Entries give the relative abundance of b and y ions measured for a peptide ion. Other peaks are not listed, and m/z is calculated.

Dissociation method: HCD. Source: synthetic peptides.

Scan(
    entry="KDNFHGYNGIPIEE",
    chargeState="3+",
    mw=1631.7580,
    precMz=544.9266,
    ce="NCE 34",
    mzs=np.array([148.0604,244.1292,277.1030,390.1871,431.6957,487.2399,488.7172,505.2405,517.2280,564.7697,573.7700,622.2964,642.2994,678.8384,699.3209,862.3842,976.4272,1033.4486,1146.5327]),
    intensities=np.array([100,2,15,1,2,13,6,2,66,4,42,17,8,2,2,2,1,10,13]),
    label=["y1","b2","y2","y3","b7++","y4","b8++","b4","b9++","y10++","b10++","b11++","b5","b12++","b6","b7","b8","b9","b10"]
)

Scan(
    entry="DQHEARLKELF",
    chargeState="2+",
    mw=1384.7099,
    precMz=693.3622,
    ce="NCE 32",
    mzs=np.array([166.0863,244.0928,279.1703,369.1699,381.1517,489.7594,510.1943,536.3079,554.2807,571.8195,610.8228,635.8488,737.3325,805.4930,850.4166,876.5302,978.5115,1005.5728,1107.5542,1142.6317]),
    intensities=np.array([45,16,18,3,34,42,18,8,84,79,100,13,8,8,11,39,21,50,18,26]),
    label=["y1","b2","y2","b6++","b3","b8++","b4","y4","b9++","y9++","b10++","y10++","b6","y6","b7","y7","b8","y8","b9","y9"]
)

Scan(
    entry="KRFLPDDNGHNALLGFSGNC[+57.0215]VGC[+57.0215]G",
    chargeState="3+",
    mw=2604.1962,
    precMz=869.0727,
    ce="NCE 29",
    mzs=np.array([236.0699,293.0914,392.1598,545.3558,552.1905,590.7965,647.8180,683.3365,739.8786,757.4355,796.4206,810.2869,824.9313,872.4625,898.4656,941.9816,970.4923,1027.5138,1107.5291,1157.0632,1185.5740]),
    intensities=np.array([81,64,19,19,8,15,36,88,100,19,89,8,51,27,75,21,23,53,41,16,21]),
    label=["y2","y3","y4","b4","y5","b10++","b11++","b12++","b13++","b6","b14++","y8","b15++","b7","b16++","b17++","b18++","b19++","b20++","b21++","b22++"]
)